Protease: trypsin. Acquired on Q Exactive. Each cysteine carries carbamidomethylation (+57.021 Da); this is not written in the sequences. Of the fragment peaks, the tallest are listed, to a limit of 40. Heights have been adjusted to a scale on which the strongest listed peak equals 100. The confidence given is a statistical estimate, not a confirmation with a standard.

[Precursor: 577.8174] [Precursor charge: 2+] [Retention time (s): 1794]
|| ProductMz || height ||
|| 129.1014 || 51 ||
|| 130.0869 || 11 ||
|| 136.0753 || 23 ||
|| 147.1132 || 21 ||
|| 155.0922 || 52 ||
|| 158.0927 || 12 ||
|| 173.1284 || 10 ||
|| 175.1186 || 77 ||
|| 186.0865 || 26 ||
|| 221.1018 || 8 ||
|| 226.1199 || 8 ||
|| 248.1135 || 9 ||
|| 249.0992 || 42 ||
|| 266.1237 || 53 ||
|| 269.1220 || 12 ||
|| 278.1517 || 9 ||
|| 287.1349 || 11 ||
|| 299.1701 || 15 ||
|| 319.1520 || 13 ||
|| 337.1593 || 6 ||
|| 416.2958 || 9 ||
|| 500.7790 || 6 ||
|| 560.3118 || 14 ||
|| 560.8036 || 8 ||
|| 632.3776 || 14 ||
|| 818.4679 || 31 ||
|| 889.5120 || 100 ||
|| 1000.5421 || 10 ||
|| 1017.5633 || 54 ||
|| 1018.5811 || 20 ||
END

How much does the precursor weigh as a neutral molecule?
1153.620 Da, from (m/z − 1.00728) × 2.

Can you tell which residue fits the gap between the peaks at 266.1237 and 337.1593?
The gap is 71.0356, which matches alanine (A), residue mass 71.0371.

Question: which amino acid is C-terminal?
R (arginine).

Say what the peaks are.
175.1186 is y1+ +R, 416.2958 is y3+ +LK, 632.3776 is y5+ +SE, 818.4679 is y7+ +SV, 889.5120 is y8+ +A, 1017.5633 is y9+ +Q, 266.1237 is b2+ +HQ, 337.1593 is b3+ +A, 158.0927 is y1-NH3+, 1000.5421 is y9-NH3+, 500.7790 is y9-NH3++, 248.1135 is b2-H2O+, 249.0992 is b2-NH3+, 319.1520 is b3-H2O+, 269.1220 is int QAS-H2O, 287.1349 is int QAS

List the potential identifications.
* HQASVSELKR	99%

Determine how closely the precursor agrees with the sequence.
Calculated m/z 577.8175 implies an error of -0.1 ppm.